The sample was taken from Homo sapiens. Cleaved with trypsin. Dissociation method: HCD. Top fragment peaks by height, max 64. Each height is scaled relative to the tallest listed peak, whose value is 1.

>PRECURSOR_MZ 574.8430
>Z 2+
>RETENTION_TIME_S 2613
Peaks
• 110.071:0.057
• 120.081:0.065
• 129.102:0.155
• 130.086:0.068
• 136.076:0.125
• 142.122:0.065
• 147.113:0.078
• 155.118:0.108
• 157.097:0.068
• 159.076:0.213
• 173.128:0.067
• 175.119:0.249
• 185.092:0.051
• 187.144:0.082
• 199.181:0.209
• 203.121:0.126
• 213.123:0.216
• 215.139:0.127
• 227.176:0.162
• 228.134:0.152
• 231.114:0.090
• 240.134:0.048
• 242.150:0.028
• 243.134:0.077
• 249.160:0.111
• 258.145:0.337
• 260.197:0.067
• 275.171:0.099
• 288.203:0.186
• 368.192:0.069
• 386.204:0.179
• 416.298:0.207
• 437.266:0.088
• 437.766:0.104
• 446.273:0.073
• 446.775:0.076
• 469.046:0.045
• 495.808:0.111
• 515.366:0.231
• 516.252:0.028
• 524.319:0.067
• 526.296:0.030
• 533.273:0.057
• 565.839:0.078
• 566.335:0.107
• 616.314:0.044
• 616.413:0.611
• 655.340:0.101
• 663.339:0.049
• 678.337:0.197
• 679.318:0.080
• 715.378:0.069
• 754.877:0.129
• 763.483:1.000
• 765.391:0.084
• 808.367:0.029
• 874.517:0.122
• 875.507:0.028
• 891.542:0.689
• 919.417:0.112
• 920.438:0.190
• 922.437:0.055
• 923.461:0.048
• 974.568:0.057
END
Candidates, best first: {"TGVQFTVKLR": 0.99}
Chemical formula: C52H89N15O14; Mass error: +0.1 ppm; Share of listed intensity explained: 62%; Backbone bonds with an ion: 9 of 9; From protein: Signal transducer and activator of transcription 1-alpha/beta (STAT1, P42224)
Fragment assignments: 120.081 is F immonium, 129.102 is GV-28 internal, 157.097 is GV internal, 159.076 is b2, 175.119 is y1, 228.134 is VQ internal, 240.134 is b3-18, 258.145 is b3, 288.203 is y2, 368.192 is b4-18, 386.204 is b4, 416.298 is y3, 437.266 is y7-18^2, 446.273 is y7^2, 446.775 is y7^2 iso1, 495.808 is y8^2, 515.366 is y4, 524.319 is y9^2, 533.273 is b5, 565.839 is p-18^2, 566.335 is p-17^2, 616.314 is b6-18, 616.413 is y5, 715.378 is b7-18, 763.483 is y6, 874.517 is y7-17, 891.542 is y7, 974.568 is b9